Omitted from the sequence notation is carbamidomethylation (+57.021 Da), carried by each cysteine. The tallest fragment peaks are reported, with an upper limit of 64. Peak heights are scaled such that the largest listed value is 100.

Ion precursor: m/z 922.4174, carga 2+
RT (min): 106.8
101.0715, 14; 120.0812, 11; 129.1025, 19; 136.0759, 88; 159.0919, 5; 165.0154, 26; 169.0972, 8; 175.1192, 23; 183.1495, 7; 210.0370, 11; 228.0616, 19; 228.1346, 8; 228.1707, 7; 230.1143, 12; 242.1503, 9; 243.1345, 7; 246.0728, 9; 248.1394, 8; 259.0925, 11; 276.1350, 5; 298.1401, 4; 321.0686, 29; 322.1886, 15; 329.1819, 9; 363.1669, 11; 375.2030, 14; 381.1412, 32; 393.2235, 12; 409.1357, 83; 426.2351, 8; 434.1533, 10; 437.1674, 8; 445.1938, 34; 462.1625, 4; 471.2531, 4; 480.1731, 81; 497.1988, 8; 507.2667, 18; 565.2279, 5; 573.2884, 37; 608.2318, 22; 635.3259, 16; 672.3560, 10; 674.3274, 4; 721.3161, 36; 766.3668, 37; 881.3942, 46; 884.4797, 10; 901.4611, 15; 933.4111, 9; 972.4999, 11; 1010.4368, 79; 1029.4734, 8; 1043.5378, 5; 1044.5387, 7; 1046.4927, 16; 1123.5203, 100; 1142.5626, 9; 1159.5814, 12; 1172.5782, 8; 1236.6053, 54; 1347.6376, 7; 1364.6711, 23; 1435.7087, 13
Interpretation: [Carbamyl]-SDYAQLLEDMQNAFR
Conf.: almost certain
Mods: carbamylation on the N-terminus
Elemental formula: C78H118N22O28S
Cleavages seen: 13 of 14
Source protein: V-type proton ATPase catalytic subunit A (ATP6V1A, P38606)
Measured neutral mass: 1842.820 Da
Residues whose order the peaks leave open: S1-D2
Fragment assignments:
101.0715, 14 <imm(Q)>; 120.0812, 11 <imm(F)>; 129.1025, 19 <n/a>; 136.0759, 88 <imm(Y)>; 159.0919, 5 <n/a>; 165.0154, 26 <n/a>; 169.0972, 8 <n/a>; 175.1192, 23 <y1+>; 183.1495, 7 <n/a>; 210.0370, 11 <n/a>; 228.0616, 19 <b2-H2O+>; 228.1346, 8 <n/a>; 228.1707, 7 <n/a>; 230.1143, 12 <n/a>; 242.1503, 9 <int(QL)>; 243.1345, 7 <int(LE)>; 246.0728, 9 <b2+>; 248.1394, 8 <n/a>; 259.0925, 11 <n/a>; 276.1350, 5 <n/a>; 298.1401, 4 <n/a>; 321.0686, 29 <n/a>; 322.1886, 15 <y2+>; 329.1819, 9 <n/a>; 363.1669, 11 <int(YAQ)>; 375.2030, 14 <n/a>; 381.1412, 32 <a3+>; 393.2235, 12 <y3+>; 409.1357, 83 <b3+>; 426.2351, 8 <n/a>; 434.1533, 10 <n/a>; 437.1674, 8 <n/a>; 445.1938, 34 <n/a>; 462.1625, 4 <b4-H2O+>; 471.2531, 4 <n/a>; 480.1731, 81 <b4+>; 497.1988, 8 <n/a>; 507.2667, 18 <y4+>; 565.2279, 5 <n/a>; 573.2884, 37 <n/a>; 608.2318, 22 <b5+>; 635.3259, 16 <y5+>; 672.3560, 10 <n/a>; 674.3274, 4 <y11-NH3++>; 721.3161, 36 <b6+>; 766.3668, 37 <y6+>; 881.3942, 46 <y7+>; 884.4797, 10 <n/a>; 901.4611, 15 <n/a>; 933.4111, 9 <n/a>; 972.4999, 11 <n/a>; 1010.4368, 79 <y8+>; 1029.4734, 8 <n/a>; 1043.5378, 5 <n/a>; 1044.5387, 7 <n/a>; 1046.4927, 16 <n/a>; 1123.5203, 100 <y9+>; 1142.5626, 9 <n/a>; 1159.5814, 12 <n/a>; 1172.5782, 8 <n/a>; 1236.6053, 54 <y10+>; 1347.6376, 7 <y11-NH3+>; 1364.6711, 23 <y11+>; 1435.7087, 13 <y12+>

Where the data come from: Organism(s): Homo sapiens. Sample conditions: material: kidney tissue; method: LC-MS/MS, Q Exactive HF. The proteins underwent trypsin digestion. Fragmentation used: HCD.